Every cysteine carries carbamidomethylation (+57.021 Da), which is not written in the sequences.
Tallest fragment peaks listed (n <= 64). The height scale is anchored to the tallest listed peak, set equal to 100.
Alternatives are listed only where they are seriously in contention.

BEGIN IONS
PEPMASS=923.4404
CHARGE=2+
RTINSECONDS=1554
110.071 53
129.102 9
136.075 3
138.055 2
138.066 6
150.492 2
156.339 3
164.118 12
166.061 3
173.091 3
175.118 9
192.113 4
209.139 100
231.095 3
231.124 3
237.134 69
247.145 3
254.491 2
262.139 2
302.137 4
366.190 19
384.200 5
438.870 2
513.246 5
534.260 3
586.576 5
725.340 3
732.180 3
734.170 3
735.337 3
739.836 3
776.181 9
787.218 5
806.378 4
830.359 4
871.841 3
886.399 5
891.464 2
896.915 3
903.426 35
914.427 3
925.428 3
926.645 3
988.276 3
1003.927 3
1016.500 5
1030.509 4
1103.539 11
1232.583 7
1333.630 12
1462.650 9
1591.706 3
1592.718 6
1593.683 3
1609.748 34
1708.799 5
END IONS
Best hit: HVFETESLPASNQSSGR - 0.99
Precursor error: +0.5 ppm; Explained intensity: 78%; Bond coverage: 12 of 16; Protein: Xin actin-binding repeat-containing protein 1 (Xirp1, O70373); Position in protein: 665-681; Species: Mus musculus
Annotation:
110.071: imm H
175.118: y1
209.139: a2
231.095: int(ET)
237.134: b2
247.145: int(VF)
366.190: b3-H2O
384.200: b3
513.246: b4
534.260: y5
735.337: y7
806.378: y8
830.359: b7
886.399: y9-NH3
903.426: y9
914.427: parent-H2O^2+
925.428: b8-H2O
1016.500: y10
1103.539: y11
1232.583: y12
1333.630: y13
1462.650: y14
1591.706: y15-H2O
1592.718: y15-NH3
1609.748: y15
1708.799: y16

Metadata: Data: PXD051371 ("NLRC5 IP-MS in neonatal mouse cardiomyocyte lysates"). Organism(s): Mus musculus. The protein sample was treated with trypsin for digestion. Instrument: Q Exactive HF (fragmentation by HCD).